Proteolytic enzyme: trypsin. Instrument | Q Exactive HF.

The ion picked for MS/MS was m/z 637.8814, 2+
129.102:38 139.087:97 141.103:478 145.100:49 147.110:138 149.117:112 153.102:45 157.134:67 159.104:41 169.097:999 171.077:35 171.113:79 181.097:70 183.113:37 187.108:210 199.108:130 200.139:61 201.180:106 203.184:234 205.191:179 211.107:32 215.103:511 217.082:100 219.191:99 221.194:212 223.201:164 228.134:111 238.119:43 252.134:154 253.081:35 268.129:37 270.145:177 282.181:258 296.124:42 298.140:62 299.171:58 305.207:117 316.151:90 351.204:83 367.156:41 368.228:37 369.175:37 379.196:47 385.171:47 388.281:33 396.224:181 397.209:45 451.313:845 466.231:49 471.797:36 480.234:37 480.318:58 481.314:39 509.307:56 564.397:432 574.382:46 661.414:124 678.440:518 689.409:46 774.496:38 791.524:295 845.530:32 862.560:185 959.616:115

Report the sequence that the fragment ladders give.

The precursor has m/z 637.8814 and charge 2+, which gives a neutral mass of 1273.748 Da.

y series, read from the C-terminus, starting from water plus a proton (19.018):
y1 451.313: +432.295 = K(+304.21)
y2 564.397: +113.084 = L/I
y3 678.440: +114.043 = N
y4 791.524: +113.084 = L/I
y5 862.560: +71.036 = A
y6 959.616: +97.056 = P
The whole peptide (MH+) lies 315.14 above the last y ion, matching a gap consistent with E + W

From a start of one proton (1.007), the b ions read from the N-terminal end:
b2 215.103: +214.096 = a gap consistent with D + V
b3 316.151: +101.048 = T

These steps get as far as [214.096]TPALNLK[+304.2054], leaving the gaps open. L is written for L/I.

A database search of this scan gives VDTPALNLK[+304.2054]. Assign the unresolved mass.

VD accounts for the 214.096 gap (calc. 214.095).
Peptide mass: 1273.755 Da (calculated).

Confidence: high
Marked peaks:
y1: 451.313
y3: 678.440
b2: 215.103
y2: 564.397
y4: 791.524
int. PAL: 282.181
a2: 187.108
y5: 862.560
int. PALN: 396.224
int. TPA: 270.145
int. TPA-H2O: 252.134
y3-NH3: 661.414
y6: 959.616
b3: 316.151
b3-H2O: 298.140
y6++: 480.318
int. ALN: 299.171
int. PALNL: 509.307
b5-H2O: 466.231
int. DTPA: 385.171
y4-NH3: 774.496
y6-NH3++: 471.797
y5-NH3: 845.530